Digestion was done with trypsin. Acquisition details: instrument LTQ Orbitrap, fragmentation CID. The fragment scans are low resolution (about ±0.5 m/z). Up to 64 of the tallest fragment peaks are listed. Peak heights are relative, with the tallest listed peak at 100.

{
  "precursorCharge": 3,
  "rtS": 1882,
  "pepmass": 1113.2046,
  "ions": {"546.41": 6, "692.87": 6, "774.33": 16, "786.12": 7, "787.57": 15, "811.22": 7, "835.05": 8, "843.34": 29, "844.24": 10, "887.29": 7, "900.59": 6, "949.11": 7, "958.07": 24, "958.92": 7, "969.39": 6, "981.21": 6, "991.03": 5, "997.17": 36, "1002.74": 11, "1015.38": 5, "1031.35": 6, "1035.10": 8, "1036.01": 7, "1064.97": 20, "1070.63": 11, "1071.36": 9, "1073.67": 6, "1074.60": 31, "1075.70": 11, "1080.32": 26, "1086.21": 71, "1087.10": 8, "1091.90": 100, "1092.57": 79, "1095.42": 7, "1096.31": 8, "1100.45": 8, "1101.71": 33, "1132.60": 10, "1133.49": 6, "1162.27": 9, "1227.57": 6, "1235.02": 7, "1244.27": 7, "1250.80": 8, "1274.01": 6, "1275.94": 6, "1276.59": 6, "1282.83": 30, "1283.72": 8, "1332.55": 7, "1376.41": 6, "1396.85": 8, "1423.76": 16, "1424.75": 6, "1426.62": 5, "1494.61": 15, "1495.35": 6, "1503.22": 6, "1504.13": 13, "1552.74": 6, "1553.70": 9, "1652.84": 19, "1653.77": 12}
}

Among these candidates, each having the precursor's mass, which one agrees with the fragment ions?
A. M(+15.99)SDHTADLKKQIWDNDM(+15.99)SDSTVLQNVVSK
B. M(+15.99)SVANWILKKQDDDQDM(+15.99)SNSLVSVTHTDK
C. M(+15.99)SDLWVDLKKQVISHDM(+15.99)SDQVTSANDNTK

A: M(+15.99)SDHTADLKKQIWDNDM(+15.99)SDSTVLQNVVSK. Totals of matched b and y ions: 25 for A, 5 for B and 6 for C.

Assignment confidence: very high, 98%
Matched peaks: y5+ at 546.41 | b12++ at 692.87 | b7+ at 774.33 | b13++ at 786.12 | y7+ at 787.57 | b14++ at 843.34 | b8+ at 887.29 | b15++ at 900.59 | b16-H2O++ at 949.11 | b16++ at 958.07 | y26+++ at 997.17 | b26+++ at 1002.74 | b9+ at 1015.38 | y10+ at 1074.60 | y10+ isotope at 1075.70 | b19++ at 1132.60 | y20++ at 1162.27 | y22++ at 1282.83 | b24++ at 1396.85 | y13+ at 1423.76 | y13+ isotope at 1424.75 | b26++ at 1503.22 | b13-NH3+ at 1553.70 | y15+ at 1652.84 | y15+ isotope at 1653.77